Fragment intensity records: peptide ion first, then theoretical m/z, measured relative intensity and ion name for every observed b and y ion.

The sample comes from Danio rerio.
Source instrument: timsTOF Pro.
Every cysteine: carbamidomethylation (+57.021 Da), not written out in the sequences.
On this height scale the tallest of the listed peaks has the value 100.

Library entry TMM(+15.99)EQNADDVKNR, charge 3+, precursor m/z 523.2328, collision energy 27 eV
picco 233.095: 12 b2
picco 258.666: 43 y4++
picco 289.162: 59 y2
picco 380.131: 40 b3
picco 409.212: 50 y7++
picco 417.257: 47 y3
picco 466.233: 36 y8++
picco 516.325: 51 y4
picco 530.263: 35 y9++
picco 594.784: 100 y10++
picco 631.352: 21 y5
picco 668.302: 48 y11++
picco 733.822: 14 y12++
picco 746.379: 20 y6
picco 817.416: 20 y7
picco 822.312: 8 b7
picco 931.459: 40 y8

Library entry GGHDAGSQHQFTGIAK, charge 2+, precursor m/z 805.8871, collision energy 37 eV
picco 218.150: 11 y2
picco 252.109: 36 b3
picco 331.234: 18 y3
picco 367.136: 100 b4
picco 388.255: 75 y4
picco 438.173: 50 b5
picco 489.303: 39 y5
picco 495.195: 30 b6
picco 582.227: 13 b7
picco 636.372: 49 y6
picco 710.285: 30 b8
picco 764.430: 30 y7
picco 847.344: 26 b9
picco 901.489: 21 y8
picco 975.403: 15 b10
picco 1029.548: 28 y9
picco 1116.580: 35 y10
picco 1122.471: 30 b11
picco 1173.601: 13 y11
picco 1223.519: 6 b12
picco 1244.638: 13 y12
picco 1280.540: 26 b13
picco 1359.665: 12 y13
picco 1393.624: 23 b14

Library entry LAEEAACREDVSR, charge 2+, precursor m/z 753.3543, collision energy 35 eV
picco 262.151: 18 y2
picco 314.171: 54 b3
picco 361.219: 100 y3
picco 443.214: 27 b4
picco 476.246: 51 y4
picco 514.251: 20 b5
picco 585.288: 20 b6
picco 605.289: 7 y5
picco 745.319: 39 b7
picco 761.390: 35 y6
picco 901.420: 21 b8
picco 1145.489: 33 b10
picco 1244.558: 10 b11

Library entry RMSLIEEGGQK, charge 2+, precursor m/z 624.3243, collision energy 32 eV
picco 275.171: 23 y2
picco 288.149: 17 b2
picco 332.193: 37 y3
picco 375.181: 7 b3
picco 389.214: 100 y4
picco 488.265: 19 b4
picco 518.257: 40 y5
picco 601.349: 34 b5
picco 647.299: 20 y6
picco 730.392: 55 b6
picco 760.384: 15 y7
picco 859.434: 28 b7
picco 873.468: 25 y8
picco 916.456: 24 b8
picco 960.500: 13 y9
picco 973.477: 50 b9
picco 1101.536: 38 b10

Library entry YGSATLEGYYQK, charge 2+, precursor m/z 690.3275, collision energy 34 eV
picco 275.171: 83 y2
picco 308.124: 100 b3
picco 379.161: 70 b4
picco 438.235: 72 y3
picco 593.293: 92 b6
picco 601.298: 26 y4
picco 658.320: 53 y5
picco 779.357: 81 b8
picco 787.362: 68 y6
picco 900.446: 92 y7
picco 942.420: 45 b9
picco 1001.494: 26 y8
picco 1216.584: 62 y11